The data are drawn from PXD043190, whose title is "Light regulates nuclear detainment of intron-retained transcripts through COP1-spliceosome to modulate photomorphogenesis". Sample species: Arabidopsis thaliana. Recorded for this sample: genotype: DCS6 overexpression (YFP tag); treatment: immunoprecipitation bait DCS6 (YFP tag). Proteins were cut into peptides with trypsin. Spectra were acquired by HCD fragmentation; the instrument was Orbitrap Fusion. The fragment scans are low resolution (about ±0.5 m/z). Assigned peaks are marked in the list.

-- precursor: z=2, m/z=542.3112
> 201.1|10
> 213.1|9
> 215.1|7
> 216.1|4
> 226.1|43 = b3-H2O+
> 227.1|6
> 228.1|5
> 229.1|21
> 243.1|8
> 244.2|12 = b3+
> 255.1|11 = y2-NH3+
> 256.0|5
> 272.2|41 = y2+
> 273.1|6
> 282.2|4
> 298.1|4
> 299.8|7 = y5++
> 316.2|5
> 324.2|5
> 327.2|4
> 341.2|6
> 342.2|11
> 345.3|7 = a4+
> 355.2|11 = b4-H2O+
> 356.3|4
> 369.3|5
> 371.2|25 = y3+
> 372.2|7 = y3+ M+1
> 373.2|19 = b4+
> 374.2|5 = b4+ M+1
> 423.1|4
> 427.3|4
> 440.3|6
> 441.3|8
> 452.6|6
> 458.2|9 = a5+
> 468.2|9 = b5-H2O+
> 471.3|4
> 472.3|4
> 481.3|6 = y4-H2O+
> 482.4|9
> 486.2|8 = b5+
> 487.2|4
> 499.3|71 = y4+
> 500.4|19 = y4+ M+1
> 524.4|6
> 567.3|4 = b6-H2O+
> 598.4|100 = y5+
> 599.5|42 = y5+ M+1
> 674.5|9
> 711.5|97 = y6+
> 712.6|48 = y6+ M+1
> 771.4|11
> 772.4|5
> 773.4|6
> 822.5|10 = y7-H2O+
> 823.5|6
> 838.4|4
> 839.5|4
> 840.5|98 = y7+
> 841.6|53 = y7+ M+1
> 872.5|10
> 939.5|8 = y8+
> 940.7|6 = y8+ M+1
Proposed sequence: GSVELVQVPR - 0.99
Mods: none
Theoretical neutral mass: 1082.6084 Da
Error: -0.5 ppm
Share of listed intensity explained: 76%
Bonds covered: 7 of 9
Measured neutral mass: 1082.608 Da
Termini: one end was not made by the enzyme